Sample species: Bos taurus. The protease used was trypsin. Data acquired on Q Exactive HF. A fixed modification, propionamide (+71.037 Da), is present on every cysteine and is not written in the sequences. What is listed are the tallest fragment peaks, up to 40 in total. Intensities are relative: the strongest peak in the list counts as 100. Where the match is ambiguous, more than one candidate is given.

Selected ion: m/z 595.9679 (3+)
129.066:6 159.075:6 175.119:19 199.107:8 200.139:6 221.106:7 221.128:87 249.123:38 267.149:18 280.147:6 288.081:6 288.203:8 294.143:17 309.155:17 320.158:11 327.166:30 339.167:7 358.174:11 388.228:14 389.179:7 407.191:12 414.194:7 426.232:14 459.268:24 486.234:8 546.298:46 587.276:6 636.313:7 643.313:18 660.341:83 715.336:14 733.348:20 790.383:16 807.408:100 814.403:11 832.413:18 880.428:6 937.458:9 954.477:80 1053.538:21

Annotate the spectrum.
y1 (175.119); y3 (388.228); y4 (459.268); y5 (546.298); y6 (660.341); y7 (807.408); y8 (954.477); y9 (1053.538); b2 (249.123); b3 (320.158); b4 (407.191); b7 (733.348); b8 (832.413); y6-NH3 (643.313); y7-NH3 (790.383); y8-NH3 (937.458); b4-H2O (389.179); b5-H2O (486.234); b6-H2O (587.276); b7-H2O (715.336); b8-H2O (814.403); a2 (221.128); int AS (159.075); int PT (199.107); int PTQ-H2O (309.155); int PTQ (327.166); int SPTQ (414.194); int PTQV (426.232)

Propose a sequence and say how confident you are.
TFASPTQVFFNSANVR 0.99

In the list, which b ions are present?
b2, b3, b4, b7 and b8.